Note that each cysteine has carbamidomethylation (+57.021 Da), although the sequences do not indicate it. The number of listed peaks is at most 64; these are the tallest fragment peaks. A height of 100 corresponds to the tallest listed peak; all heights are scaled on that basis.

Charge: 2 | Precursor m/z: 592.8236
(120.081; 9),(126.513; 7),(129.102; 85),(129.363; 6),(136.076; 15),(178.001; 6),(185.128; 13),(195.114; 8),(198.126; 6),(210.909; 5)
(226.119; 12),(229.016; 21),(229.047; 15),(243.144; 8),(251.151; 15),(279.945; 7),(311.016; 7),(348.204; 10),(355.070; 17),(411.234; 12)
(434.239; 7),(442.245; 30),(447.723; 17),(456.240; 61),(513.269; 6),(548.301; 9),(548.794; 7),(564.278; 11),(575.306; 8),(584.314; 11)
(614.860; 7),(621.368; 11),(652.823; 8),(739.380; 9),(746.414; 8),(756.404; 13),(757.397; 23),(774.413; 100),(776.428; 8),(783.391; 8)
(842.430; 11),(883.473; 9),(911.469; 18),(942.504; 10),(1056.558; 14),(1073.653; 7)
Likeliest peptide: KNGYTPLHIAA
Probability: 99%
Alternatives: none
Molecular formula: C54H85N15O15
Share of listed intensity explained: 57%
Labelled peaks:
(120.081; 9) "none",(126.513; 7) "none",(129.102; 85) "none",(129.363; 6) "none",(136.076; 15) "Imm-Y",(178.001; 6) "none",(185.128; 13) "IA internal",(195.114; 8) "none",(198.126; 6) "none",(210.909; 5) "none"
(226.119; 12) "b2-NH3",(229.016; 21) "none",(229.047; 15) "none",(243.144; 8) "b2",(251.151; 15) "LH internal",(279.945; 7) "none",(311.016; 7) "none",(348.204; 10) "PLH internal",(355.070; 17) "none",(411.234; 12) "y4"
(434.239; 7) "y8-H2O 2+",(442.245; 30) "none",(447.723; 17) "b8-NH3 2+",(456.240; 61) "b8 2+",(513.269; 6) "none",(548.301; 9) "b10 2+",(548.794; 7) "none",(564.278; 11) "b5",(575.306; 8) "none",(584.314; 11) "precursor-NH3 2+"
(614.860; 7) "none",(621.368; 11) "y6",(652.823; 8) "none",(739.380; 9) "none",(746.414; 8) "a7",(756.404; 13) "b7-H2O",(757.397; 23) "b7-NH3",(774.413; 100) "b7",(776.428; 8) "none",(783.391; 8) "none"
(842.430; 11) "none",(883.473; 9) "a8",(911.469; 18) "b8",(942.504; 10) "y9",(1056.558; 14) "y10",(1073.653; 7) "none"

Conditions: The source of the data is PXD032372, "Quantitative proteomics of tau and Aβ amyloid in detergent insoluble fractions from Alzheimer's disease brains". The analysed material came from Homo sapiens. Sample details: material: frontal cortex; clinical group: Alzheimer's disease. Digestion enzyme: Lys-N. The instrument in this experiment was Orbitrap Eclipse; ions were fragmented by HCD.